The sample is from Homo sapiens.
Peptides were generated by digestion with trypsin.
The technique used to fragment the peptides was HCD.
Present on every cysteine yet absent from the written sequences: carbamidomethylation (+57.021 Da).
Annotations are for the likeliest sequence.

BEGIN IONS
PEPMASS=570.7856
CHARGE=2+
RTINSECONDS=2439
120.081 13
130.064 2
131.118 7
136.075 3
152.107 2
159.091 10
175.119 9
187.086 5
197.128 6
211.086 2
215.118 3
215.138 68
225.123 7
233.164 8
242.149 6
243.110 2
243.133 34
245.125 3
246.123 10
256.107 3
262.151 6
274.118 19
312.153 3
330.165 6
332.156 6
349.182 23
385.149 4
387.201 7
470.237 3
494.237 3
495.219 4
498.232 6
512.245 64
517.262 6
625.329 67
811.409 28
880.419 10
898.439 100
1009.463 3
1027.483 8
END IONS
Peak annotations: y1 175.119 | y2 262.151 | y3 349.182 | y4 512.245 | y5 625.329 | y6 811.409 | y7 898.439 | y8 1027.483 | b2 243.133 | b3 330.165 | y2-NH3 245.125 | y3-NH3 332.156 | y4-H2O 494.237 | y4-NH3 495.219 | y8-H2O 1009.463 | b2-H2O 225.123 | b3-H2O 312.153 | b4-H2O 498.232 | a2 215.138 | internal SW-CO 246.123 | internal SW-H2O 256.107 | internal SW 274.118 | internal SWL 387.201 | imm. Y 136.075 | imm. W 159.091
Best candidate: LQ(deam)SWLYSSR
Match confidence: 99%
Chemical formula: C52H77N13O16 | Calculated monoisotopic mass: 1139.5611 Da | Matched intensity: 86% | Bonds covered: 8 of 8 | Protein: NADH dehydrogenase [ubiquinone] 1 alpha subcomplex subunit 10, mitochondrial (NDUFA10, O95299) | Taxon: Homo sapiens | Measured neutral mass: 1139.557 Da | Order not fixed by the main ion series: none